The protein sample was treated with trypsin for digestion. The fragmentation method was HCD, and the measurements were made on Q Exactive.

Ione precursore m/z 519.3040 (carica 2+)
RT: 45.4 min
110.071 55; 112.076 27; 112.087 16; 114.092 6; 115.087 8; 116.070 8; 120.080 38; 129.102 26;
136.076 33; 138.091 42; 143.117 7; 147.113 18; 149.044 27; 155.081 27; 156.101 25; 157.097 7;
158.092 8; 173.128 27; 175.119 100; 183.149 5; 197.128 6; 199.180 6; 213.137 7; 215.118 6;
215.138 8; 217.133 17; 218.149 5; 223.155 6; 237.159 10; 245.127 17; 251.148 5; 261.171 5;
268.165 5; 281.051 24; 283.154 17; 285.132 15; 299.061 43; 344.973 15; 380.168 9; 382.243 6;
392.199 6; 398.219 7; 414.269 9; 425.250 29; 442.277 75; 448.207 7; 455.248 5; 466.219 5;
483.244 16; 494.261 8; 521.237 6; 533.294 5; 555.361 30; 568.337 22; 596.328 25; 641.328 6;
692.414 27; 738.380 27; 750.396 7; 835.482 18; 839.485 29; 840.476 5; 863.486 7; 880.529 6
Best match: [Acetyl]-RFHLPGIR - high, 85%
Modified residues: acetylation on the N-terminus; Calculated mass: 1036.5930 Da; Precursor mass error: +0.4 ppm; Explained intensity: 49%; Backbone bonds with an ion: 6 of 7; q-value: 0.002; Observed mass: 1036.593 Da
Annotation:
110.07  H immonium
112.09  R-NH3 immonium
120.08  F immonium
155.08  internal PG
158.09  y1-NH3
175.12  y1
223.16  internal HL-CO
251.15  internal HL
268.17  internal LPG
285.13  internal FH
398.22  internal FHL
425.25  y4-NH3
442.28  y4
455.25  a3
466.22  b3-NH3
483.24  b3
555.36  y5
568.34  a4
596.33  b4
692.41  y6
750.40  b6
839.49  y7
863.49  b7